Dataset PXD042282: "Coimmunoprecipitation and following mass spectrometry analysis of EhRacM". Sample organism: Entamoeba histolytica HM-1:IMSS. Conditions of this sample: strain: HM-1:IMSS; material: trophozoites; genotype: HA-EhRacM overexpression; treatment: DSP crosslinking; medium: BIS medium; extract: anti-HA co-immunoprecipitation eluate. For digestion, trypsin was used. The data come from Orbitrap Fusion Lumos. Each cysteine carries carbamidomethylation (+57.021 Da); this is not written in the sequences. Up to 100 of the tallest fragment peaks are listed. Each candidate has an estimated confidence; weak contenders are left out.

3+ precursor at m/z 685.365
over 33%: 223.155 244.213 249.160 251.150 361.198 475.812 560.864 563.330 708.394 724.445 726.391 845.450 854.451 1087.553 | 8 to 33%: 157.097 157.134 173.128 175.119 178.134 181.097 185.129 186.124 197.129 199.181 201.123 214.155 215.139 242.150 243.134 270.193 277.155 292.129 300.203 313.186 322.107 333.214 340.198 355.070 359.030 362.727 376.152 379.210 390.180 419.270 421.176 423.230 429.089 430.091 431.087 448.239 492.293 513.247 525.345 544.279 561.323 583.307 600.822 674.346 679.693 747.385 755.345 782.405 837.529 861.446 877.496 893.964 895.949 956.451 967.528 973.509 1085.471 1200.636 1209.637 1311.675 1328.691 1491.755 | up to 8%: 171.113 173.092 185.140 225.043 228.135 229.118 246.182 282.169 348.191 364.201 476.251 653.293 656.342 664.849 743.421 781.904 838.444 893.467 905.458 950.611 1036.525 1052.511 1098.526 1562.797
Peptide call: HLQLAYQINQHFLDSVK
Probability: 99%
Modifications: none | Molecular formula: C94H144N26O26 | Theoretical neutral mass: 2053.0745 Da | Matched intensity: 57% | Protein: Alpha-1,4 glucan phosphorylase (EHI_138380, C4M3I0) | Position in protein: 424-440 | Organism: Entamoeba histolytica | Precursor neutral mass: 2053.073 Da
Annotated peaks: 157.134 [internal LA-CO], 185.129 [internal LA], 201.123 [internal LD-CO], 214.155 [internal LQ-CO], 223.155 [a2], 228.135 [internal IN], 229.118 [internal LD], 242.150 [internal LQ], 246.182 [y2], 251.150 [b2], 282.169 [b5^2+], 292.129 [internal YQ], 313.186 [internal QLA], 333.214 [y3], 348.191 [internal LAY], 361.198 [b3-H2O], 379.210 [b3], 423.230 [y7^2+], 448.239 [y4], 476.251 [internal QLAY], 492.293 [b4], 513.247 [internal HFLD], 544.279 [y9^2+], 561.323 [y5], 563.330 [b5], 600.822 [y10^2+], 656.342 [y11-NH3^2+], 664.849 [y11^2+], 679.693 [parent-NH3^3+], 708.394 [y6], 726.391 [b6], 747.385 [b12^2+], 781.904 [y13^2+], 782.405 [y13^2+ M+1], 838.444 [y14^2+], 845.450 [y7], 854.451 [b7], 861.446 [b14^2+], 893.467 [y15-H2O^2+], 893.964 [y15-NH3^2+], 895.949 [b15-H2O^2+], 967.528 [b8], 973.509 [y8], 1087.553 [y9], 1200.636 [y10], 1209.637 [b10], 1311.675 [y11-NH3], 1328.691 [y11], 1491.755 [y12], 1562.797 [y13]